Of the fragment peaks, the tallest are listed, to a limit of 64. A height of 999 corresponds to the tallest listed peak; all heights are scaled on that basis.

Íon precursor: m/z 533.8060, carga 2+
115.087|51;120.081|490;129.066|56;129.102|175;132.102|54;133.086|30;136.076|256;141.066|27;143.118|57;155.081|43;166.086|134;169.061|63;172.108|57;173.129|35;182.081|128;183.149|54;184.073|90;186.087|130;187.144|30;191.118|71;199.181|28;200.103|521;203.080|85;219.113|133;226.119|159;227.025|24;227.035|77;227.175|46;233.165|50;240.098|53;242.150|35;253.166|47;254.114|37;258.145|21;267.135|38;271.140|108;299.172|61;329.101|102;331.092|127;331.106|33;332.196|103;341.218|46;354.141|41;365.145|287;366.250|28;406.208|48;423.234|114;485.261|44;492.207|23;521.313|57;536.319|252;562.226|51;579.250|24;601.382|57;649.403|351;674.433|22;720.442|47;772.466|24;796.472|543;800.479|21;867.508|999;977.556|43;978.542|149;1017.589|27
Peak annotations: y(1) +F at 166.086 | y(2) +T at 267.135 | y(3) +R at 423.234 | y(4) +L at 536.319 | y(5) +L at 649.403 | y(6) +F at 796.472 | y(7) +A at 867.508 | b(2) +AQ at 200.103 | b(3) +A at 271.140 | b(7) at 800.479 | y(3)-NH3 at 406.208 | y(8)-H2O at 977.556 | y(8)-NH3 at 978.542 | b(3)-NH3 at 254.114 | a(2) at 172.108 | int(AF-CO) at 191.118 | int(LL-CO) at 199.181 | int(AF) at 219.113 | int(LL) at 227.175 | int(AFL) at 332.196 | immonium F at 120.081
Possible peptides: {"AQAFLLRTF": "99%"}
PTMs: none
Elemental formula: C51H79N13O12
Theoretical neutral mass: 1065.5971 Da
Bond coverage: 7 of 8
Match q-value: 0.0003
Taxon: Homo sapiens
Residues whose order the peaks leave open: A1-Q2

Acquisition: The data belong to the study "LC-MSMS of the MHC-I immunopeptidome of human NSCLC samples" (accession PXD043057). Species of origin: Homo sapiens. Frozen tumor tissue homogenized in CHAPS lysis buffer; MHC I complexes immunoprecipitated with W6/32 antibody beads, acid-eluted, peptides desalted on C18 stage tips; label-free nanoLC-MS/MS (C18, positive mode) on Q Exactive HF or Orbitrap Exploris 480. The samples were not digested with a protease.